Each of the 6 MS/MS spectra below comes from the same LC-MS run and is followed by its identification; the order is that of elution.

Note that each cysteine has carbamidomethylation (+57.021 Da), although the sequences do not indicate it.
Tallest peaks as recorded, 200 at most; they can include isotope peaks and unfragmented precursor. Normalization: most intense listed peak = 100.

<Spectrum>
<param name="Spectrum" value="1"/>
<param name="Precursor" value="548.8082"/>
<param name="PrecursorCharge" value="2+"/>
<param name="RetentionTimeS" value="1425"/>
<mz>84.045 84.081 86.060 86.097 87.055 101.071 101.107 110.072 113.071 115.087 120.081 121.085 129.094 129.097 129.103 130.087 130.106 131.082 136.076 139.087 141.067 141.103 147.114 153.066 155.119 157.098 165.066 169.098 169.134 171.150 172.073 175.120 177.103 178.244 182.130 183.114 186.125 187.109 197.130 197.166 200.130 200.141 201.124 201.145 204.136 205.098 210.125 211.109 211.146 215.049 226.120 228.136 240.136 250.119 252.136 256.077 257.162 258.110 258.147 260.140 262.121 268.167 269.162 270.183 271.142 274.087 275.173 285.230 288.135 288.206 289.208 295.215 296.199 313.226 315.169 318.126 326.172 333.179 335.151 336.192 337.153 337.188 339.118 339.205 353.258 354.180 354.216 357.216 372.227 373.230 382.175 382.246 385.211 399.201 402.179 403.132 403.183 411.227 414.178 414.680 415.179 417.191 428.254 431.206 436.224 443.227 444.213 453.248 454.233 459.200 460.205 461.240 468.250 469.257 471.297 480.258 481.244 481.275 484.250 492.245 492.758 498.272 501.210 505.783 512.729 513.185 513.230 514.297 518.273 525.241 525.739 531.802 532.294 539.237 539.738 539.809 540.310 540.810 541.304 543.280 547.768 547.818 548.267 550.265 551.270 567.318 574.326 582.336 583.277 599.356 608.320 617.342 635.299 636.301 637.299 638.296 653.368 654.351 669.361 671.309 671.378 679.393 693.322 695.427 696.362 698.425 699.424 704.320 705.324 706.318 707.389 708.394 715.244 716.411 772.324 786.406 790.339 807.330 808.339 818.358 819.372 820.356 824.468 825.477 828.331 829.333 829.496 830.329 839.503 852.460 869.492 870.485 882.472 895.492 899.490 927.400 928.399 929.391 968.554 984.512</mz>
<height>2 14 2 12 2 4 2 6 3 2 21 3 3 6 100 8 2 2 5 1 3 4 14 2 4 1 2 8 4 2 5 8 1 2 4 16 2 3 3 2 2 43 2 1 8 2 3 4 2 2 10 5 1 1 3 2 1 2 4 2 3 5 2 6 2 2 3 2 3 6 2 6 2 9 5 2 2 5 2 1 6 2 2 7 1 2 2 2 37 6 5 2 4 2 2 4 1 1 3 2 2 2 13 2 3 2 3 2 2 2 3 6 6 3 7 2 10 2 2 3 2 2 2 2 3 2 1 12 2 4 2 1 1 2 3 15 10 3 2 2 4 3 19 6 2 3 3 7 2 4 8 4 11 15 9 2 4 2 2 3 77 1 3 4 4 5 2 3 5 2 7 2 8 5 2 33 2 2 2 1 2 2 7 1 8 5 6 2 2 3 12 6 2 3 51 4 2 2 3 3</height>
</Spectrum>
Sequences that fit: {"QVGNVQVPQK": "99%"}
Annotation: immonium Q-NH3 84.045 | immonium K-NH3 84.081 | immonium N 87.055 | a1 101.071 | immonium K 101.107 | y1-H2O 129.103 | y1-NH3 130.087 | y1-H2O 13C 130.106 | y1 147.114 | a2 200.141 | a2 13C 201.145 | b2-H2O 210.125 | b2-NH3 211.109 | b2 228.136 | a3 257.162 | y2-NH3 258.147 | int. VGN 271.142 | y2 275.173 | y3-H2O 354.216 | y3 372.227 | y3 13C 373.230 | b4-NH3 382.175 | b4 399.201 | int. QVPQ 453.248 | y4 471.297 | b5-H2O 480.258 | b5-NH3 481.244 | b5 498.272 | parent-H2O(2+) 539.809 | parent-H2O(2+) 13C 540.310 | parent-H2O(2+) 13C2 540.810 | y5 599.356 | b6-H2O 608.320 | y6 698.425 | y6 13C 699.424 | b7-H2O 707.389 | b7-H2O 13C 708.394 | y8-NH3 852.460 | y8 869.492 | y9 968.554

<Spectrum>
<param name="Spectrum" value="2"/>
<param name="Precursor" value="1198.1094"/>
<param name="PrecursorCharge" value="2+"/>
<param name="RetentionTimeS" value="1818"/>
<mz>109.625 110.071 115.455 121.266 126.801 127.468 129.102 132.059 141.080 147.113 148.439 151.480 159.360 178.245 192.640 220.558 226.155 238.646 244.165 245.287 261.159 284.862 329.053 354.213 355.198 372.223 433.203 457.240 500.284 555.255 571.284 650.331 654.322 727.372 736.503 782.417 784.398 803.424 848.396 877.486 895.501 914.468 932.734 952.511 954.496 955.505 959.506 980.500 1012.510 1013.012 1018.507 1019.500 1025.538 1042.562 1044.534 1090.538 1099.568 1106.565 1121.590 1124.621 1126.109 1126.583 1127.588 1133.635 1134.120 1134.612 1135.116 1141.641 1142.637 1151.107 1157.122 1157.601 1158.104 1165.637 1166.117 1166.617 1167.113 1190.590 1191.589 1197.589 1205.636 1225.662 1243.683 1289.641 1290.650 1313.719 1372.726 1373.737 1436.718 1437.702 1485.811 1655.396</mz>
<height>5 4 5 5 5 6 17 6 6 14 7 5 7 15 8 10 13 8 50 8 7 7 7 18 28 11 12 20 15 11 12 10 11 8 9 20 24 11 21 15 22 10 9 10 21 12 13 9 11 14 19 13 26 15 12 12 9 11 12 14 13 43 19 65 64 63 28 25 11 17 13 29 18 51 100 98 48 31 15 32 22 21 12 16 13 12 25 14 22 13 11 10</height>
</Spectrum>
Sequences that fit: {"KVGGDNM(+15.99)KLFVTAGLGGM(+15.99)SGAQPK": "90%"}
Annotation: y1-H2O 129.102 | y1 147.113 | y2-H2O 226.155 | y2 244.165 | y3-H2O 354.213 | y3-NH3 355.198 | y3 372.223 | b5 457.240 | y5 500.284 | b6 571.284 | b7-CH4SO 654.322 | y8-CH4SO 727.372 | b8-CH4SO 782.417 | y9-CH4SO 784.398 | y9 848.396 | b9-CH4SO 895.501 | y11-CH4SO 954.496 | y11-CH4SO 13C 955.505 | b9 959.506 | b21(2+) 1012.510 | b21(2+) 13C 1013.012 | y11 1018.507 | y12-CH4SO 1025.538 | b10 1106.565 | y13-CH4SO 1126.583 | y13-CH4SO 13C 1127.588 | b11-CH4SO 1141.641 | b11-CH4SO 13C 1142.637 | parent-CH4SO(2+) 1166.117 | parent-CH4SO(2+) 13C 1166.617 | parent-CH4SO(2+) 13C2 1167.113 | y13 1190.590 | y13 13C 1191.589 | b11 1205.636 | y14-CH4SO 1225.662 | y14 1289.641 | y14 13C 1290.650 | b13-CH4SO 1313.719 | y15-CH4SO 1372.726 | y15-CH4SO 13C 1373.737 | y15 1436.718 | y16-CH4SO 1485.811

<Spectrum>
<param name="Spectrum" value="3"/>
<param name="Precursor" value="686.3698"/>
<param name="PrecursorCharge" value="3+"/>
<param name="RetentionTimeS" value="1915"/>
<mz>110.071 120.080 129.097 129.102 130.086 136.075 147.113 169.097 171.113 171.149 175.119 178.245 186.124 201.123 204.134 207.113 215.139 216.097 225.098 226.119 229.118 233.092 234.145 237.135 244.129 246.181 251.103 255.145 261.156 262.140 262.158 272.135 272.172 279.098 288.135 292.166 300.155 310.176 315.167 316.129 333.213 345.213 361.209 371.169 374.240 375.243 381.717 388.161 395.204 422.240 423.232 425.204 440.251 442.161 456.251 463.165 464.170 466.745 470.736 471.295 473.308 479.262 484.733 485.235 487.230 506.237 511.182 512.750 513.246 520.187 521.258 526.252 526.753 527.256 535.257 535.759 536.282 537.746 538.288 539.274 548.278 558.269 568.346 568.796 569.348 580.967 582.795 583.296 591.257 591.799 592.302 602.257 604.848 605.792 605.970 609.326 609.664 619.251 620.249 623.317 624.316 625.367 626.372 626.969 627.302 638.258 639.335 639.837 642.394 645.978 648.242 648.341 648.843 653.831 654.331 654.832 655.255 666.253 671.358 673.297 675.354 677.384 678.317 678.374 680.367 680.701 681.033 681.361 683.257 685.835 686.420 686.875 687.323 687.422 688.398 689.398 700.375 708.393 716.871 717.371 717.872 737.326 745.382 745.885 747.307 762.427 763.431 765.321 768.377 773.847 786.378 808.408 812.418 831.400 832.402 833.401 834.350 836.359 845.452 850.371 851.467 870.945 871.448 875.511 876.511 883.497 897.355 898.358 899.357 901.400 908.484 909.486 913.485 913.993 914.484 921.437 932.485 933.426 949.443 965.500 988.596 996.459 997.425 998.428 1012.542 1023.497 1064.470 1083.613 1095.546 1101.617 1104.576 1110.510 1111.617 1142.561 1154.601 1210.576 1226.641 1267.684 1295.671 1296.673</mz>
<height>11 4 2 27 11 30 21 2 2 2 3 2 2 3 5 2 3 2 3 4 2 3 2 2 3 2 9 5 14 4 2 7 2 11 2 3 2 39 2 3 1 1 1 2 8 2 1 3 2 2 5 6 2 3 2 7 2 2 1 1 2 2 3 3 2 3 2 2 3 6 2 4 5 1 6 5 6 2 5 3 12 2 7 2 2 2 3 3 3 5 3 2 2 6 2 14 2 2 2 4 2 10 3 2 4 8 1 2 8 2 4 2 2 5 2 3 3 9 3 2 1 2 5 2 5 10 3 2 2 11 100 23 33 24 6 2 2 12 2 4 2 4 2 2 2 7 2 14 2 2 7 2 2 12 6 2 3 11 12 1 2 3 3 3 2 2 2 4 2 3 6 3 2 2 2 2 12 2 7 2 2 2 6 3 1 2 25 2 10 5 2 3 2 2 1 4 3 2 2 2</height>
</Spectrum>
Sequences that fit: {"YRGEPLDHTLLHGPPGLGK": "99%"}
Annotation: immonium H 110.071 | y1-H2O 129.102 | y1-NH3 130.086 | immonium Y 136.075 | y1 147.113 | y2-H2O 186.124 | y2 204.134 | y4 374.240 | y4 13C 375.243 | y8(2+) 381.717 | int. PPGLG 422.240 | y5 471.295 | b8(2+) 484.733 | b8(2+) 13C 485.235 | b4 506.237 | b9-H2O(2+) 526.252 | b9(2+) 535.257 | b9(2+) 13C 535.759 | y6 568.346 | y6 13C 569.348 | b10-H2O(2+) 582.795 | b10-H2O(2+) 13C 583.296 | b10(2+) 591.799 | b10(2+) 13C 592.302 | y12-H2O(2+) 604.848 | y7 625.367 | y7 13C 626.372 | b11-H2O(2+) 639.335 | b11-H2O(2+) 13C 639.837 | b11(2+) 648.341 | b11(2+) 13C 648.843 | parent-H2O(3+) 680.367 | parent-NH3(3+) 680.701 | parent-NH3(3+) 13C 681.033 | b12(2+) 716.871 | b13(2+) 745.382 | b13(2+) 13C 745.885 | y8 762.427 | y8 13C 763.431 | b7 831.400 | b7 13C 832.402 | b7 13C2 833.401 | b16(2+) 870.945 | b16(2+) 13C 871.448 | y9 875.511 | y9 13C 876.511 | y10 988.596 | a11 1267.684 | b11 1295.671 | b11 13C 1296.673
Likely interfering peptide: YDYSHVAIDYK/2 at m/z 687.32, with b2 279.098 | y2 310.176 | y3 425.204 | b3 442.161 | y4 538.288 | y5 609.326 | b5 666.253 | y6 708.393 | b6 765.321 | b7 836.359 | y7 845.452 | y8 932.485 | b8 949.443 | b9 1064.470 | y9 1095.546 | y10 1210.576

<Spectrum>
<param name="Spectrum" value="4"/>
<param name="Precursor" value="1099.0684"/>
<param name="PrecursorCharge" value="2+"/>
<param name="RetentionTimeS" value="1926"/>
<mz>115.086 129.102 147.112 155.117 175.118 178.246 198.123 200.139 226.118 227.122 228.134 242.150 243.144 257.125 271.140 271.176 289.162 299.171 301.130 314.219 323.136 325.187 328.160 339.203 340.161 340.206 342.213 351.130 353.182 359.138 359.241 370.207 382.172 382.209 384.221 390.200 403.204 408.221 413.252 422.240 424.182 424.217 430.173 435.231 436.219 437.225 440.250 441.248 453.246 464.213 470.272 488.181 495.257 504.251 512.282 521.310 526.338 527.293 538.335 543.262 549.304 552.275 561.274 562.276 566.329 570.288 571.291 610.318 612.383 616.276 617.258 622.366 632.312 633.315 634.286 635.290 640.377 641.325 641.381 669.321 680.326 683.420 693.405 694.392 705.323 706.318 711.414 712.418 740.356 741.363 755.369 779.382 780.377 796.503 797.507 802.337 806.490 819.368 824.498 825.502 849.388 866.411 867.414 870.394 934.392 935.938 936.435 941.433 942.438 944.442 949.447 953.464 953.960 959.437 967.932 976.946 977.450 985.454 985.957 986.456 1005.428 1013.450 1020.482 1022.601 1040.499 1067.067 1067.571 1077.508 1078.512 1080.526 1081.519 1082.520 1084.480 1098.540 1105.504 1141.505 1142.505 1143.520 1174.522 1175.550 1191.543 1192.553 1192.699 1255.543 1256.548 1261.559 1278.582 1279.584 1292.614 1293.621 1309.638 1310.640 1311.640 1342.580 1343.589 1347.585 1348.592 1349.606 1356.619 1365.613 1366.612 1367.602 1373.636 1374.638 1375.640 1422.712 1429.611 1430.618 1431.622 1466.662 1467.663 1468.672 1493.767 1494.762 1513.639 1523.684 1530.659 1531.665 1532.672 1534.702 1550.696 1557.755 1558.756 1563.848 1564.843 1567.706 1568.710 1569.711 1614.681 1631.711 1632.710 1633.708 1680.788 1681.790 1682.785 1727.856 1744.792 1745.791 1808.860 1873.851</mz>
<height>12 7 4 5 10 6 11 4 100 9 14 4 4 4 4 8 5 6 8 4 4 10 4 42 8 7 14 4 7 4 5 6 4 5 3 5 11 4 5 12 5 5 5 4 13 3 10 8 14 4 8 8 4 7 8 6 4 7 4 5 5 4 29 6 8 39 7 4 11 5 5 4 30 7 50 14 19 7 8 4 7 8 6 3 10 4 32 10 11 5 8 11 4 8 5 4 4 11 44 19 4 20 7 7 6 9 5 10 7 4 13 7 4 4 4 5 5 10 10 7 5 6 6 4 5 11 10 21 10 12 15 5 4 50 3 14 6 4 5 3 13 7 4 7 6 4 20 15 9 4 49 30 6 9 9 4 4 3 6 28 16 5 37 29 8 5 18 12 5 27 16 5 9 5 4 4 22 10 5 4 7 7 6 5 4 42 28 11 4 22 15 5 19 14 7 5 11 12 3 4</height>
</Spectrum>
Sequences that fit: {"KAAAQGIAIPTAVADNAPM(+15.99)NEK": "99%"}
Annotation: y1-H2O 129.102 | y1 147.112 | b2 200.139 | int. GIA 242.150 | int. AQG 257.125 | int. AAQ 271.140 | b3 271.176 | int. QGI 299.171 | a4 314.219 | b4-NH3 325.187 | int. AAQG 328.160 | b4 342.213 | int. PM(+15.99)N 359.138 | int. AQGI 370.207 | y3 390.200 | int. NAPM(+15.99) 430.173 | int. PTAVA 440.250 | b5-NH3 453.246 | b5 470.272 | int. PM(+15.99)NE 488.181 | b6 527.293 | y5-CH4SO 570.288 | y5-CH4SO 13C 571.291 | a7 612.383 | y5-H2O 616.276 | y5-NH3 617.258 | b7-H2O 622.366 | y5 634.286 | y5 13C 635.290 | b7 640.377 | y6-CH4SO 641.325 | b7 13C 641.381 | a8 683.420 | b8-H2O 693.405 | b8-NH3 694.392 | y6 705.323 | b8 711.414 | b8 13C 712.418 | y7-CH4SO 755.369 | y15(2+) 779.382 | a9 796.503 | a9 13C 797.507 | y7-NH3 802.337 | b9-H2O 806.490 | y7 819.368 | b9 824.498 | b9 13C 825.502 | y8-CH4SO 870.394 | y8 934.392 | y9-CH4SO 941.433 | y9-CH4SO 13C 942.438 | y9 1005.428 | b11 1022.601 | y10-CH4SO 1040.499 | parent-CH4SO(2+) 1067.067 | parent-CH4SO(2+) 13C 1067.571 | b13 1192.699 | y13-CH4SO 1309.638 | y13-CH4SO 13C 1310.640 | y13-CH4SO 13C2 1311.640 | y13-NH3 1356.619 | y13 1373.636 | y13 13C 1374.638 | y13 13C2 1375.640 | y15-CH4SO 1493.767 | y15-CH4SO 13C 1494.762 | y15 1557.755 | y15 13C 1558.756 | b17 1563.848 | b17 13C 1564.843 | y17 1727.856

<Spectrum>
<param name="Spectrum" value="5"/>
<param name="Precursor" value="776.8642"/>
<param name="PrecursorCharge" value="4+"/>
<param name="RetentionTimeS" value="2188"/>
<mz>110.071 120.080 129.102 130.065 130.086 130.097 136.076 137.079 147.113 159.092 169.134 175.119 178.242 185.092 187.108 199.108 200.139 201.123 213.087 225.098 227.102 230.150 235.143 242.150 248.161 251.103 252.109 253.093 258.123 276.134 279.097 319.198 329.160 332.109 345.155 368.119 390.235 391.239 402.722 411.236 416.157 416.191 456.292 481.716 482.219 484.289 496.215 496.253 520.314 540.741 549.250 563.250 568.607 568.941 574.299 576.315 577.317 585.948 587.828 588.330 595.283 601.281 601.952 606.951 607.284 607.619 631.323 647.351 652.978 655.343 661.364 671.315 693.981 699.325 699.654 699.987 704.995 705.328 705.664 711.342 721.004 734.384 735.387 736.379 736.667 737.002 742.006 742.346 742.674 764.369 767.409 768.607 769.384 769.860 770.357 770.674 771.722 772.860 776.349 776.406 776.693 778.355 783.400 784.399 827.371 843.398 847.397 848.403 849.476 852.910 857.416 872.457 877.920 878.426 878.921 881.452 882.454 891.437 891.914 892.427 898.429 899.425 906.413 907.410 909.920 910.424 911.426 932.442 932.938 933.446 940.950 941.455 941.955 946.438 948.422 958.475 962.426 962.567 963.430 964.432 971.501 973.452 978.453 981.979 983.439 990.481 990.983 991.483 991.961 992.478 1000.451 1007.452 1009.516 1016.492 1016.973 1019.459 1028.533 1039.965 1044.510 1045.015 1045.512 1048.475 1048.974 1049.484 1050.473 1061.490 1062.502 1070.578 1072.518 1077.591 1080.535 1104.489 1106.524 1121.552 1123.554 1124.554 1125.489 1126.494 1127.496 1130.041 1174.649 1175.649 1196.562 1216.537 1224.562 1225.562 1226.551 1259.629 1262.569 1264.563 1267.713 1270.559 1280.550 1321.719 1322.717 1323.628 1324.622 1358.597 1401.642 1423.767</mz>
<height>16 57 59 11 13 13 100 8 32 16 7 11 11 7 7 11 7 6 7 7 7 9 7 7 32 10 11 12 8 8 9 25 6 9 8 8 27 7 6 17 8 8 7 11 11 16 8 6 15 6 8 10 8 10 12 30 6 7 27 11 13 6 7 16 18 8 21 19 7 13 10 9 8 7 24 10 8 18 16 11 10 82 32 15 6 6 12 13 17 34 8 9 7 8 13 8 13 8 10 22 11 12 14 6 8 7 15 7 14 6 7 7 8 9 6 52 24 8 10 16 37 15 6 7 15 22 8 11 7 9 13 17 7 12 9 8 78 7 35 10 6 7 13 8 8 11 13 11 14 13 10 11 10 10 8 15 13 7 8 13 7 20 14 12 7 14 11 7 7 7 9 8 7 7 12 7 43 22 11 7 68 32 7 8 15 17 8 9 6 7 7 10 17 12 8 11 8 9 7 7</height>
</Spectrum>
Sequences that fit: {"IRDVM(+15.99)TDDYVVKDHDYNQFSAWAATK": "99%"}
Annotation: immonium H 110.071 | immonium F 120.080 | y1-H2O 129.102 | y1-NH3 130.086 | immonium Y 136.076 | immonium Y 13C 137.079 | y1 147.113 | immonium W 159.092 | y4-NH3(2+) 187.108 | int. DH-CO 225.098 | y2-H2O 230.150 | y2 248.161 | int. DY-CO 251.103 | int. DH 253.093 | int. AW 258.123 | int. QF 276.134 | int. DY 279.097 | y3 319.198 | int. AWA 329.160 | int. TDD 332.109 | int. SAW 345.155 | int. DHD 368.119 | y4 390.235 | y4 13C 391.239 | int. HDY 416.157 | int. SAWA 416.191 | a4 456.292 | b8(2+) 481.716 | b8(2+) 13C 482.219 | b4 484.289 | int. KDHD 496.215 | y9-H2O(2+) 496.253 | b9(2+) 563.250 | b14(3+) 568.607 | b14(3+) 13C 568.941 | y5 576.315 | y5 13C 577.317 | b15(3+) 606.951 | b15(3+) 13C 607.284 | b15(3+) 13C2 607.619 | b5 631.323 | y6 647.351 | b17(3+) 699.325 | y7 734.384 | y7 13C 735.387 | b18(3+) 742.006 | b18(3+) 13C 742.346 | b18(3+) 13C2 742.674 | y13(2+) 769.860 | y13(2+) 13C 770.357 | b7-CH4SO 783.400 | b7-CH4SO 13C 784.399 | y14(2+) 827.371 | b14-H2O(2+) 843.398 | b7 847.397 | b7 13C 848.403 | y8 881.452 | y8 13C 882.454 | b8-CH4SO 898.429 | b8-CH4SO 13C 899.425 | y23(3+) 907.410 | b15(2+) 909.920 | b15(2+) 13C 910.424 | y16-NH3(2+) 932.442 | y16-NH3(2+) 13C 932.938 | y16-NH3(2+) 13C2 933.446 | y16(2+) 940.950 | y16(2+) 13C 941.455 | y16(2+) 13C2 941.955 | b8 962.426 | b8 13C 963.430 | b8 13C2 964.432 | y17-NH3(2+) 981.979 | y17(2+) 990.481 | y17(2+) 13C 990.983 | y17(2+) 13C2 991.483 | y9-NH3 992.478 | y9 1009.516 | b17-NH3(2+) 1039.965 | b17(2+) 1048.475 | b17(2+) 13C 1048.974 | b17(2+) 13C2 1049.484 | b9-CH4SO 1061.490 | b9-CH4SO 13C 1062.502 | y10-NH3 1106.524 | y10 1123.554 | y10 13C 1124.554 | b9 1125.489 | b9 13C 1126.494 | b9 13C2 1127.496 | a10 1196.562 | b10 1224.562 | b10 13C 1225.562 | b11-CH4SO 1259.629 | b11 1323.628 | b11 13C 1324.622 | y12 1401.642
Likely interfering peptide: NHKLENITAGNNDYTTFPDLSNKPYLK/4 at m/z 777.64, with b2 252.109 | y4 520.314 | b6 736.379 | y8 962.567 | y9 1077.591 | y10 1174.649 | y11 1321.719

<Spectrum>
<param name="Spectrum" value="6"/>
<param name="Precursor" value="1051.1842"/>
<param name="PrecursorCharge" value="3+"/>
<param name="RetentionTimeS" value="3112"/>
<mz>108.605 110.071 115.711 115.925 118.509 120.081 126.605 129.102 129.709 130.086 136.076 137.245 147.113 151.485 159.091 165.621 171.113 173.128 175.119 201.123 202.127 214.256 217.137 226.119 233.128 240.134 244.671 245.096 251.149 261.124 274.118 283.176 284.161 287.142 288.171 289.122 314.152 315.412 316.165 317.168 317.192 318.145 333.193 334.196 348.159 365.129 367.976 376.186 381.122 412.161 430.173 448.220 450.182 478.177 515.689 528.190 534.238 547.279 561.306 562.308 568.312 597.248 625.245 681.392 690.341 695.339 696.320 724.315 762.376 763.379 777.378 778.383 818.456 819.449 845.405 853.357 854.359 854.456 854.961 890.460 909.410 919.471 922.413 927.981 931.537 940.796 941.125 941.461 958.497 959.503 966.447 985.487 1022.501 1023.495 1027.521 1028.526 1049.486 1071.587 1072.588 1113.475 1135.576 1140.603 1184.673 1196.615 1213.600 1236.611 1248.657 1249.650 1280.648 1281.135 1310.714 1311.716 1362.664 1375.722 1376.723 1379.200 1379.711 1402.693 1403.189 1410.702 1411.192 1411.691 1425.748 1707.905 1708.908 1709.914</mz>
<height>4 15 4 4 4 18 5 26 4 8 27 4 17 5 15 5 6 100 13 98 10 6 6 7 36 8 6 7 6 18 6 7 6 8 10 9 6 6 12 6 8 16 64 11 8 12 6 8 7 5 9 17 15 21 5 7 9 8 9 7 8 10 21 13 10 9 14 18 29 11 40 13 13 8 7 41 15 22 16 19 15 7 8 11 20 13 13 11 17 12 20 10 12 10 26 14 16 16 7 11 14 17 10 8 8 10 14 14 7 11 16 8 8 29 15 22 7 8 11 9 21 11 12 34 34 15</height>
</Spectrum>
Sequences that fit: {"SIMPYGCFVEIM(+15.99)PGKDGLLHISEIDWK": "85%", "SIM(+15.99)PYGCFVEIMPGKDGLLHISEIDWK": "10%"}
Annotation, taking the likeliest candidate: immonium H 110.071 | immonium F 120.081 | y1-H2O 129.102 | y1-NH3 130.086 | immonium Y 136.076 | y1 147.113 | immonium W 159.091 | int. GL 171.113 | a2 173.128 | b2 201.123 | b2 13C 202.127 | int. PY-CO 233.128 | int. M(+15.99)P 245.096 | int. LH 251.149 | int. PY 261.124 | int. PGK 283.176 | b3-H2O 314.152 | y2-NH3 316.165 | y2-NH3 13C 317.168 | int. PYG 318.145 | y2 333.193 | y2 13C 334.196 | int. GCF 365.129 | int. FVE 376.186 | int. YGC 381.122 | y3 448.220 | int. PYGC 478.177 | int. YGCF 528.190 | y4 561.306 | int. PGKDGL 568.312 | int. PYGCF 625.245 | y5 690.341 | int. PYGCFV 724.315 | y6 777.378 | y6 13C 778.383 | y15(2+) 854.456 | y15(2+) 13C 854.961 | y7 890.460 | y16-NH3(2+) 919.471 | y16(2+) 927.981 | y24(3+) 940.796 | y24(3+) 13C 941.125 | y24(3+) 13C2 941.461 | y8 1027.521 | y8 13C 1028.526 | y9 1140.603 | y22(2+) 1280.648 | y11 1310.714 | y11 13C 1311.716 | y24(2+) 1410.702 | y12 1425.748 | y15 1707.905 | y15 13C 1708.908 | y15 13C2 1709.914
Likely interfering peptide: EYHLFSYYGAEDAENIIILM(+15.99)GSATEAAR/3 at m/z 1050.83, with y1 175.119 | y3 317.192 | b3 430.173 | y8 762.376 | y9 909.410 | y10 1022.501 | y11 1135.576 | y12 1248.657

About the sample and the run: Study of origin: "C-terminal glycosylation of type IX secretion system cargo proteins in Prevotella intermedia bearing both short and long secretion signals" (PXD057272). organism=Prevotella intermedia ATCC 25611 = DSM 20706. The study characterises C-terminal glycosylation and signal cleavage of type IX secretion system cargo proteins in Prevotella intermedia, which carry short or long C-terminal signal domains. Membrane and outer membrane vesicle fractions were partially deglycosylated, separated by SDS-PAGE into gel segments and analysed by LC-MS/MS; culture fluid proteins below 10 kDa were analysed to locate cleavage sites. Experimental condition: strain: ATCC 25611; medium: brain-heart infusion and tryptic soy broth with hemin, vitamin K and cysteine; time: 24 h growth. The protease here was trypsin. Acquisition instrument: Orbitrap Fusion Lumos.